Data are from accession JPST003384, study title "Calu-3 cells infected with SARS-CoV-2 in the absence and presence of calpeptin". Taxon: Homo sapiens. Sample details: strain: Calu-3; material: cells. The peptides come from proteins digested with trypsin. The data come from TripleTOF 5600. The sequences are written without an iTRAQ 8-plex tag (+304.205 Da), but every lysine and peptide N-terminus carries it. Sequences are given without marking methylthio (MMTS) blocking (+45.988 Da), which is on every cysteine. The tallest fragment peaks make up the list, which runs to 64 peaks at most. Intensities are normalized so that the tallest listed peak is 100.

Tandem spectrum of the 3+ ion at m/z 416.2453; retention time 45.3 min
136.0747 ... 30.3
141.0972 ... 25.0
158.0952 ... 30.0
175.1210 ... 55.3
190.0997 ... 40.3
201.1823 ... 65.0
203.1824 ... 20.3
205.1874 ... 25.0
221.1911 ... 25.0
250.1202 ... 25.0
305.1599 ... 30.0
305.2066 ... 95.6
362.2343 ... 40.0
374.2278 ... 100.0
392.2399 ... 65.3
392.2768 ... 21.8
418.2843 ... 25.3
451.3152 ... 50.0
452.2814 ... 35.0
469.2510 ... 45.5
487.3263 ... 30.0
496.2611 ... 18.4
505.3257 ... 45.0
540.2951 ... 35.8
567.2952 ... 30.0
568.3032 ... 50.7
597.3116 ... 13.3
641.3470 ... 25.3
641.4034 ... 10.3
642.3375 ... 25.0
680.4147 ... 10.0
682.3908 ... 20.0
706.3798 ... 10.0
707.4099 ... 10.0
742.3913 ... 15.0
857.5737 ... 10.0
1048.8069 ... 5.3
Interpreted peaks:
mz,ion
175.1210,y1 +R
469.2510,y3 +FF
540.2951,y4 +A
641.3470,y5 +T
742.3913,y6 +T
392.2399,b1 +S
505.3257,b2 +L
158.0952,y1-NH3
305.1599,y2-NH3
487.3263,b2-H2O
Top hit: SLTTAFFR
Estimated confidence: 90%
Other candidates: nothing close
Molecular formula: C51[13C]7H91N14[15N]O15; Mass error: +9.3 ppm; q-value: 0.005; Order not fixed by the main ion series: none